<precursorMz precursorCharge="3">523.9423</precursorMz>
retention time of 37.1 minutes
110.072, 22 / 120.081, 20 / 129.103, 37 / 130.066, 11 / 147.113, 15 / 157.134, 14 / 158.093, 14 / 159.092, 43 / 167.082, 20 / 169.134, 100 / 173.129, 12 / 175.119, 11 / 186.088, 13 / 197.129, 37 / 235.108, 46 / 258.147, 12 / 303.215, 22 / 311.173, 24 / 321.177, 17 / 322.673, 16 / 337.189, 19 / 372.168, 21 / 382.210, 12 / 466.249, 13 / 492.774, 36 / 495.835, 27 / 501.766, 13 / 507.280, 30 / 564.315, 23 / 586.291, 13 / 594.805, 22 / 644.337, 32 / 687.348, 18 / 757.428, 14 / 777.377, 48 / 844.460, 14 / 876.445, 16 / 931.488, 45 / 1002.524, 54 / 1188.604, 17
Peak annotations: 147.113 (y1), 321.177 (y3), 507.280 (y5), 644.337 (y6), 322.673 (y6^2), 757.428 (y7), 844.460 (y8), 931.488 (y9), 466.249 (y9^2), 1002.524 (y10), 501.766 (y10^2), 1188.604 (y11), 594.805 (y11^2), 687.348 (y13^2), 197.129 (b2), 311.173 (b3), 382.210 (b4), 129.103 (y1-18), 586.291 (y11-17^2), 169.134 (a2), 158.093 (int(NA-28)), 186.088 (int(NA)), 372.168 (int(NAW)), 110.072 (immonium H), 159.092 (immonium W)
Sequence: PVNAWASSLHSVSSK - 0.99
Formula: C69H108N20O22
Theoretical neutral mass: 1568.7947 Da
Precursor error: +6.6 ppm
Explained intensity: 66%
Backbone bonds with an ion: 11 of 14
Protein: Inhibitor of Bruton tyrosine kinase (IBTK, Q9P2D0)
Residues: 1188-1202
Measured neutral mass: 1568.805 Da

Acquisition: The sample material stems from Homo sapiens. Proteolysis: trypsin. Fragmentation type: HCD.